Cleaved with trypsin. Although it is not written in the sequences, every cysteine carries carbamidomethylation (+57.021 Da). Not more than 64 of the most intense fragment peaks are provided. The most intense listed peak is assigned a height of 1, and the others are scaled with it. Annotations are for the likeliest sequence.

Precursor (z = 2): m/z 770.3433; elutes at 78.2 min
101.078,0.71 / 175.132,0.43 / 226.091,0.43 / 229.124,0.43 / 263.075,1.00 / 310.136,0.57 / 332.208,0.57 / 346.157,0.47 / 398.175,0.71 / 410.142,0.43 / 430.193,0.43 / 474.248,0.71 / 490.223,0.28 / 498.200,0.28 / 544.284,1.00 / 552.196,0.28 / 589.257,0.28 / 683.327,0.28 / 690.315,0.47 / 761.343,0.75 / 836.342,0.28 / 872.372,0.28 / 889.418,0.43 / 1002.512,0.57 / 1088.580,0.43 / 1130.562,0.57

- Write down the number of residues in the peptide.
  13 residues in total.

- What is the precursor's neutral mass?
  It is 1538.672 Da, since (m/z − 1.00728) × 2 gives that value.

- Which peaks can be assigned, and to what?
  m/z 263.075: b2
m/z 761.343: y7
m/z 474.248: y4
m/z 1130.562: y10
m/z 1002.512: y9
m/z 690.315: y6
m/z 889.418: y8
m/z 410.142: b3
m/z 589.257: y5
m/z 872.372: y8-NH3

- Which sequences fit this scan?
  M(ox)DFQLQATDNNAR (high, 99%)